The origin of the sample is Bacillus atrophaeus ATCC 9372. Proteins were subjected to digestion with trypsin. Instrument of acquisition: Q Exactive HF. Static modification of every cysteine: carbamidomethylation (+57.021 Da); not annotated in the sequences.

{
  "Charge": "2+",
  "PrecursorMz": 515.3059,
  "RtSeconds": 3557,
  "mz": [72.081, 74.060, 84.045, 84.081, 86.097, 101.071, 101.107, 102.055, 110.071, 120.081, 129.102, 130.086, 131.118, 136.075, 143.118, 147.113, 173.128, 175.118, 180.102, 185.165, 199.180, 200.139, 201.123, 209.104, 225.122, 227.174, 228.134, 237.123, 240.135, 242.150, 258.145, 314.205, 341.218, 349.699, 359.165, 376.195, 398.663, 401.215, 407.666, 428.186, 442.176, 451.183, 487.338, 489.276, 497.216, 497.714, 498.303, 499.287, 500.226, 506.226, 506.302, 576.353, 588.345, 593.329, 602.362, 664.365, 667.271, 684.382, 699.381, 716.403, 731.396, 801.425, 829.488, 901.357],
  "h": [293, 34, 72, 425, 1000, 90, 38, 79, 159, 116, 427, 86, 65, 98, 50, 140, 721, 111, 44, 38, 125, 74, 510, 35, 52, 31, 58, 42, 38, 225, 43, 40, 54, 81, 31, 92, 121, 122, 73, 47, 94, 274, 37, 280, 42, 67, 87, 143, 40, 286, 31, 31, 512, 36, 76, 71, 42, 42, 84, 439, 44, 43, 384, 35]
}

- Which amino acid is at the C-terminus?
  Arginine, R.

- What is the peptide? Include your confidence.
    TVIQVINSR (99%)

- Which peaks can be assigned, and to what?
  y1 (175.118), y3 (376.195), y4 (489.276), y5 (588.345), y6 (716.403), y7 (829.488), b2 (201.123), b3 (314.205), y3-NH3 (359.165), y6-NH3 (699.381), y6-H2O^2 (349.699), a1 (74.060), a2 (173.128), prec-H2O^2 (506.302), internal QV-CO (200.139), internal QV (228.134), internal IQ (242.150), internal VIQ (341.218), immonium V (72.081), immonium Q-NH3 (84.045), immonium L/I (86.097), immonium Q (101.071)

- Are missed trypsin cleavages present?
  No.